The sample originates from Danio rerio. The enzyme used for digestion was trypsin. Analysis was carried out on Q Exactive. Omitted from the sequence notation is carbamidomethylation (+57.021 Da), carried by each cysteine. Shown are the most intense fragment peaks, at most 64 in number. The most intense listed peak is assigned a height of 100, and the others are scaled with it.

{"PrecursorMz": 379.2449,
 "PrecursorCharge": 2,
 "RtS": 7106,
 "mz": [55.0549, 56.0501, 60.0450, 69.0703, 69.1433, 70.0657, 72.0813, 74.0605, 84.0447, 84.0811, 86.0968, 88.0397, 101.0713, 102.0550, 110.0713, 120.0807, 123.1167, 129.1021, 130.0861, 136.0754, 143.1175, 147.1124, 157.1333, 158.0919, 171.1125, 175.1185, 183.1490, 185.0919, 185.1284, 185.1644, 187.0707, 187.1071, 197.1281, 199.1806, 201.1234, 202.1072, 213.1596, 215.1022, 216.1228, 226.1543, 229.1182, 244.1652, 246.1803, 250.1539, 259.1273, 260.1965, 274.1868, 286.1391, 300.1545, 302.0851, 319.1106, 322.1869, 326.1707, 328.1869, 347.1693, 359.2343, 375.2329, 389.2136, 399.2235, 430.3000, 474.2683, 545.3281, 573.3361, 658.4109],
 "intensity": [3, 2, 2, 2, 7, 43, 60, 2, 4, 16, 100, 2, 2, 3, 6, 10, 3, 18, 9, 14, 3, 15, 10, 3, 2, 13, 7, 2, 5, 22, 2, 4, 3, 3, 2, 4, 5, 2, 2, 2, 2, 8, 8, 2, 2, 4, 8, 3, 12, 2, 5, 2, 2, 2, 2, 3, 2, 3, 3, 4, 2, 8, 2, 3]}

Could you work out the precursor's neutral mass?
By the relation M = (m/z − 1.00728) × 2, M is 756.475 Da.

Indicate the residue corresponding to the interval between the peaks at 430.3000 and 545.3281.
The distance between the peaks is 115.0281, which fits the residue mass of aspartate (D), 115.0269.

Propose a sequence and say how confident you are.
VLDAIVK (prob. 0.90) or IVDAVIK (prob. 0.05)
Different peptides fit this precursor.

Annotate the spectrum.
147.1124  y1 +K
246.1803  y2 +V
430.3000  y4 +AI
545.3281  y5 +D
658.4109  y6 +L
213.1596  b2 +VL
328.1869  b3 +D
399.2235  b4 +A
129.1021  y1-18
130.0861  y1-17
185.1644  a2
157.1333  int AI-28
185.1284  int AI
187.0707  int DA
201.1234  int LD-28
229.1182  int LD
300.1545  int LDA
72.0813  imm. V
84.0811  imm. K-17
86.0968  imm. L/I
88.0397  imm. D

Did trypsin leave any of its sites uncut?
Count: 0.

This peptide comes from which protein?
Uncharacterized protein LOC449543 (gca, Q63ZW0), residues 147 to 153.

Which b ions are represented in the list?
b2, b3 and b4.